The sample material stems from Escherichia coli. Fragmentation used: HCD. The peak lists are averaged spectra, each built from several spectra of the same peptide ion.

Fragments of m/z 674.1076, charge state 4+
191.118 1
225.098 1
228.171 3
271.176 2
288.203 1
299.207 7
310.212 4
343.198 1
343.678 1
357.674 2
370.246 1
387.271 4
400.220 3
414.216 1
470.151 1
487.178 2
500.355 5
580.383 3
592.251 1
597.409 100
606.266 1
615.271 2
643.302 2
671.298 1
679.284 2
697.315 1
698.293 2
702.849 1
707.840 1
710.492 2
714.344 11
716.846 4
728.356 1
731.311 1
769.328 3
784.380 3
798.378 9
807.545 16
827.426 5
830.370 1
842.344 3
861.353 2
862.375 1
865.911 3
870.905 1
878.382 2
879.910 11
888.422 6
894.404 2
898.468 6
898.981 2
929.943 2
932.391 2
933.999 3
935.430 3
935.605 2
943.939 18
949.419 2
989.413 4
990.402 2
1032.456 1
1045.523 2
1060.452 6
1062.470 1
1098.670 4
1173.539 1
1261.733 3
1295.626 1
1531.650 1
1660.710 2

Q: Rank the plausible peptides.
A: VKN[+0.9840]GENALAFYSHYYQPLPLVLR
Probability correct: 99%
Other possibilities: n/a

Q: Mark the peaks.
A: 225.10 SH internal, 228.17 b2, 271.18 y2-17, 288.20 y2, 299.21 y5^2, 310.21 PLV internal, 343.20 b3, 357.67 b7^2, 370.25 y3-17, 387.27 y3, 400.22 b4, 414.22 b8^2, 500.36 y4, 580.38 y5-17, 592.25 HYYQ internal, 597.41 y5, 643.30 b6, 697.32 b7-17, 707.84 b13-18^2, 710.49 y6, 714.34 b7, 716.85 b13^2, 798.38 b14^2, 807.55 y7, 827.43 b8, 870.91 b15-18^2, 879.91 b15^2, 898.47 b9, 934.00 y15^2, 935.43 b16-17^2, 935.61 y8, 943.94 b16^2, 1045.52 b10, 1098.67 y9, 1261.73 y10, 1295.63 b12

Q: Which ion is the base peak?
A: The ion observed at m/z 597.409 is y5. It represents the last 5 residues (PLVLR), charge 1+.